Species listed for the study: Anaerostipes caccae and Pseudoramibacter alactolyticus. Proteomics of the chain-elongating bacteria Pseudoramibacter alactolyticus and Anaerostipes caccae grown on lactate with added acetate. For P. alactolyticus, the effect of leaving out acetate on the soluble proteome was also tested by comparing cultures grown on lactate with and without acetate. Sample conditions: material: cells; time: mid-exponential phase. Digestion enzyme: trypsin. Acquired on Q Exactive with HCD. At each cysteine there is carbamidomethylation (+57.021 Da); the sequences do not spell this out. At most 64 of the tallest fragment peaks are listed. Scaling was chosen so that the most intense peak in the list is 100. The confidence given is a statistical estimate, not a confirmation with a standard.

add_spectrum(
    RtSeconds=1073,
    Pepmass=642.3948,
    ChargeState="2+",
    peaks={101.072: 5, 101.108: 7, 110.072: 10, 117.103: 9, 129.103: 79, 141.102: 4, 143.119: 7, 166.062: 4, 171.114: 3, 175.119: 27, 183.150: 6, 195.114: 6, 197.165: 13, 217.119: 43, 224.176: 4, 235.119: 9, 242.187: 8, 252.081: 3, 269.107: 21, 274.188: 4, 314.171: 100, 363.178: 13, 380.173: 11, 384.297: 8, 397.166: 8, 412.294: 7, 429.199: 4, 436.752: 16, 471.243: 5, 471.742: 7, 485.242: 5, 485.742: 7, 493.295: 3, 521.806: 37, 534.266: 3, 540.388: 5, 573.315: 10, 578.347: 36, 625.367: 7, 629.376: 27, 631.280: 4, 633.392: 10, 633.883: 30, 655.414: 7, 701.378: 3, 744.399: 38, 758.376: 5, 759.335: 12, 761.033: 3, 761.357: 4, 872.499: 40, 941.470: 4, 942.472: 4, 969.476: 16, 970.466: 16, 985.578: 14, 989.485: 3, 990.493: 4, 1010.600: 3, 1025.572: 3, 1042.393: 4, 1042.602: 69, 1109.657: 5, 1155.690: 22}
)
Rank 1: KLGLKDNQIVR, 99%
Modifications: none
Elemental formula: C56H102N18O16
Theoretical neutral mass: 1282.7721 Da
Error: +2.3 ppm
Explained intensity: 48%
Cleavages seen: 8 of 10
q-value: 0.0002
Precursor neutral mass: 1282.775 Da
Residues whose order the peaks leave open: N7-I9
Annotation: 1042.602 -> y9, 872.499 -> y7, 744.399 -> y6, 521.806 -> y9²⁺, 578.347 -> y10²⁺, 633.883 -> p-NH3²⁺, 629.376 -> y5, 175.119 -> y1, 1155.690 -> y10, 436.752 -> y7²⁺, 985.578 -> y8, 633.392 -> p-H2O²⁺, 242.187 -> b2, 384.297 -> a4, 143.119 -> int. LG-CO, 101.108 -> a1, 412.294 -> b4, 655.414 -> b6, 540.388 -> b5, 101.072 -> Imm-Q, 274.188 -> y2, 224.176 -> b2-H2O, 1025.572 -> y9-NH3, 493.295 -> y8²⁺, 171.114 -> int. LG, 1010.600 -> b9